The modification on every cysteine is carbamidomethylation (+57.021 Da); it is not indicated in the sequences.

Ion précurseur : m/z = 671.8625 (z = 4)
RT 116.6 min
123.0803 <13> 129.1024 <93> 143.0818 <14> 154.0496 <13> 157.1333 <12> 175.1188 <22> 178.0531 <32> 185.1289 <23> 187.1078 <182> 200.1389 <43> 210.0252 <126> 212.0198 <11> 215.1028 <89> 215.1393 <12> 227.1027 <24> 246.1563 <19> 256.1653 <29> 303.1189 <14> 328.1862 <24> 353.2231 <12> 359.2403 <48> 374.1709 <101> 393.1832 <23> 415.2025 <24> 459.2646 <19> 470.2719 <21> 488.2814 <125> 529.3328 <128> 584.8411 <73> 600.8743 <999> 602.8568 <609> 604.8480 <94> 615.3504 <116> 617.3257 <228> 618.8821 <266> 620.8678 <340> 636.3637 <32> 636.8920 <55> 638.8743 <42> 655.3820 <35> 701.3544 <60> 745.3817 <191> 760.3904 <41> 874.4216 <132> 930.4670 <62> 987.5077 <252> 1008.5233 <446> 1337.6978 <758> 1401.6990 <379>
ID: DVLAAAKPEFLKPM(ox)AVLEQEEIAR, 99%
Modifications: oxidation on M14
Chemical formula: C120H198N30O37S
Monoisotopic mass: 2683.4255 Da
Precursor error: -1.7 ppm
Intensity explained: 50%
Protein match: Adenine/guanine permease AZG1 (CHLRE_06g260700v5, A0A2K3DMN4)
Protein positions: 567-590
Taxon: Chlamydomonas reinhardtii
Identified fragments: 1337.6978 y12-64 | 1008.5233 y17^2 | 1401.6990 y12 | 987.5077 y8 | 617.3257 y5 | 745.3817 y6 | 187.1078 a2 | 874.4216 y7 | 488.2814 y4 | 615.3504 PEFLK internal | 374.1709 PEF internal | 215.1028 b2 | 701.3544 y12^2 | 359.2403 y3 | 256.1653 LAA internal | 328.1862 b3 | 415.2025 PM(ox)AV internal | 175.1188 y1 | 470.2719 y4-18 | 246.1563 y2

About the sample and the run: Organism of origin: Chlamydomonas reinhardtii. Experimental condition: material: isolated lipid droplets; treatment: nitrogen starvation; genotype: abhd1-1 knockout. Digestion protease: trypsin. Instrument: Q Exactive HF.